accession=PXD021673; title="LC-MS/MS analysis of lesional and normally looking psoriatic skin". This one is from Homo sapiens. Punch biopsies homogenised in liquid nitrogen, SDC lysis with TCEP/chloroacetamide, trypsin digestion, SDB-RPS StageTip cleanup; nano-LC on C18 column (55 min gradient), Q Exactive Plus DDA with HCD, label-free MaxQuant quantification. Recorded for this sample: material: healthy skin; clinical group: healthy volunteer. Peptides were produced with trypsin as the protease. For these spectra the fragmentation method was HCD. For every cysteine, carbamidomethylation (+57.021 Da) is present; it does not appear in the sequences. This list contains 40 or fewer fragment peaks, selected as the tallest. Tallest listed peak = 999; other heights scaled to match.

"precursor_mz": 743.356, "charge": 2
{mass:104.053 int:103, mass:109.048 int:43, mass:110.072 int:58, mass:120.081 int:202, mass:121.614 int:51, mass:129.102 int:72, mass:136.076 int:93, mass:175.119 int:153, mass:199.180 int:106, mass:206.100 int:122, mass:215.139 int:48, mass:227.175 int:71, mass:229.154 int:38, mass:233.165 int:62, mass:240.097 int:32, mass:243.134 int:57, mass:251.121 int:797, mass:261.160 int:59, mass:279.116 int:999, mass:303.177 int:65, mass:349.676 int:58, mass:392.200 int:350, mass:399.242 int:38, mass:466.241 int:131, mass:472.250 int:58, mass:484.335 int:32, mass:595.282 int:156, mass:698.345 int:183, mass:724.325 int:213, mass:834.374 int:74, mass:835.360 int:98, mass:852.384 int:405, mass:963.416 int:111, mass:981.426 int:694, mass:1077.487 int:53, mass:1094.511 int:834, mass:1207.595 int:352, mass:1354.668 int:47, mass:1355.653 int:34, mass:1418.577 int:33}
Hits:
#1 MFILEQEEYQR	confident, 99%
Chemical formula: C66H100N16O21S
Intensity explained: 88%
Bond coverage: 10 of 10
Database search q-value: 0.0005
Peptide ends: one end was not made by the enzyme
Order not fixed by the main ion series: none
Explained peaks: {"104.053": "Imm-M", "120.081": "Imm-F", "136.076": "Imm-Y", "175.119": "y1", "199.180": "int. IL-CO", "215.139": "int. LE-CO", "227.175": "int. IL", "233.165": "int. FI-CO", "243.134": "int. LE", "251.121": "a2", "261.160": "int. FI", "279.116": "b2", "303.177": "y2", "392.200": "b3", "466.241": "y3", "595.282": "y4", "724.325": "y5", "834.374": "y6-H2O", "835.360": "y6-NH3", "852.384": "y6", "963.416": "y7-H2O", "981.426": "y7", "1077.487": "y8-NH3", "1094.511": "y8", "1207.595": "y9", "1354.668": "y10"}